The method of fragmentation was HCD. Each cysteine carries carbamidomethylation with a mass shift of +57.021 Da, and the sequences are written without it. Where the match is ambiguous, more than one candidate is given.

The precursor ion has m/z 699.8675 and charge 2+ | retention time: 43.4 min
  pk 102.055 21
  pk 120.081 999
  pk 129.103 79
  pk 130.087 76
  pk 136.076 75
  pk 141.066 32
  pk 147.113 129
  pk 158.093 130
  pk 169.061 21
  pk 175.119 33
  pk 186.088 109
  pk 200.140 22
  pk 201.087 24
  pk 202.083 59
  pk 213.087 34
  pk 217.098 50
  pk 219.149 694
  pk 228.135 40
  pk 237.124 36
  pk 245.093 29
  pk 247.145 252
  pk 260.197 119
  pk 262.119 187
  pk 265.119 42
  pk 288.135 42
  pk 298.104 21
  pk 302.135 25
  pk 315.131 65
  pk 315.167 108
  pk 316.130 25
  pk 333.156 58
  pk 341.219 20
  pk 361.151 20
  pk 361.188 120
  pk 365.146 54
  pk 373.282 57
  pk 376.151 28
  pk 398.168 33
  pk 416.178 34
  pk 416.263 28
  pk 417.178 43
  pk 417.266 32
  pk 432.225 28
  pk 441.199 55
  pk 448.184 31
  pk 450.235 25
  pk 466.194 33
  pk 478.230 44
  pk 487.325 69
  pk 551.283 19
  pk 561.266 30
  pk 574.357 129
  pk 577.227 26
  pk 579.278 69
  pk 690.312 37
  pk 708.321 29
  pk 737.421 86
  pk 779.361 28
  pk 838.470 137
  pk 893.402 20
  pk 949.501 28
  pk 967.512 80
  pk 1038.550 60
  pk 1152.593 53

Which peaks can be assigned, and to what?
* 102.055 = immonium E
* 120.081 = immonium F
* 129.103 = y1-18
* 130.087 = y1-17
* 136.076 = immonium Y
* 147.113 = y1
* 158.093 = internal-NA-28
* 186.088 = internal-NA
* 200.140 = internal-NL-28
* 201.087 = internal-AE
* 202.083 = internal-SN
* 219.149 = a2
* 228.135 = internal-NL
* 237.124 = internal-TY-28
* 247.145 = b2
* 260.197 = y2
* 262.119 = internal-FN
* 265.119 = internal-TY
* 302.135 = internal-AET
* 315.131 = internal-NAE
* 315.167 = internal-SNL
* 333.156 = internal-FNA
* 341.219 = internal-NLI
* 361.188 = b3
* 365.146 = internal-YSN
* 373.282 = y3
* 416.178 = internal-NAET
* 432.225 = b4
* 466.194 = internal-TYSN
* 478.230 = internal-YSNL
* 487.325 = y4
* 561.266 = b5
* 574.357 = y5
* 737.421 = y6
* 838.470 = y7
* 949.501 = y8-18
* 967.512 = y8
* 1038.550 = y9
* 1152.593 = y10

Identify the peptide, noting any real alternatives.
VFNAETYSNLIK - very high

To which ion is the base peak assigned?
The signal at m/z 120.081 corresponds to immonium F, namely the immonium ion of phenylalanine.

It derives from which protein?
Leucine-rich PPR motif-containing protein, mitochondrial (LRPPRC, P42704), residues 1064 to 1075.

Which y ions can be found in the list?
y1, y2, y3, y4, y5, y6, y7, y8, y9 and y10.